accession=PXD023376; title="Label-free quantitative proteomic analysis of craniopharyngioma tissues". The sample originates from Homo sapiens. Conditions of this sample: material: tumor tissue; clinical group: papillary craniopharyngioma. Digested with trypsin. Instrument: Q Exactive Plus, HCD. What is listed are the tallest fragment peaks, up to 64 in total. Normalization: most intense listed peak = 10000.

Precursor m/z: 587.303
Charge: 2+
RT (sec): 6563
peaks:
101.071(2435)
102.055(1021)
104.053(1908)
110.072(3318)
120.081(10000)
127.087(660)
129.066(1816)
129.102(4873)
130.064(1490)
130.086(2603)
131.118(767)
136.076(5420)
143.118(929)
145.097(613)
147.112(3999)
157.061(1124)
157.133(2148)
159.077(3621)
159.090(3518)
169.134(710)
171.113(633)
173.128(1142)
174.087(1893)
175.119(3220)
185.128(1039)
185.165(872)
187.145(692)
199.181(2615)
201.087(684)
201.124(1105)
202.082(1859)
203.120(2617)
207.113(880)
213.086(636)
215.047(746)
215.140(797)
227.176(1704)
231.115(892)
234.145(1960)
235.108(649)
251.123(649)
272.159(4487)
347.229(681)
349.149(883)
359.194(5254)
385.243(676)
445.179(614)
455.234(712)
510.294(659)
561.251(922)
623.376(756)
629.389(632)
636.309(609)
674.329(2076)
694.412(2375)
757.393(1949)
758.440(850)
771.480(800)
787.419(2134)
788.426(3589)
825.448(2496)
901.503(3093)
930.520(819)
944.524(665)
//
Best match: NSFMALYLSK
Estimated confidence: almost certain, 99%
Not ruled out: none close
Modified residues: none
Chemical formula: C54H84N12O15S
Theoretical neutral mass: 1172.5900 Da
Cleavages seen: 8 of 9
Organism: Homo sapiens
Precursor neutral mass: 1172.591 Da
Ion assignments: {"imm. F": 120.081, "imm. Y": 136.076, "y1-H2O": 129.102, "y1": 147.112, "y1-NH3": 130.086, "y7": 825.448, "y6": 694.412, "y2": 234.145, "imm. M": 104.053, "a2": 174.087, "b2": 202.082, "b3": 349.149, "y5": 623.376, "y3": 347.229, "y4": 510.294}
Probably mixed in: TGLLLLSDPDK, charge 2, m/z 586.33; its peaks: b2 159.077, b3 272.159, y3 359.194, b4 385.243, y5 561.251, y7 787.419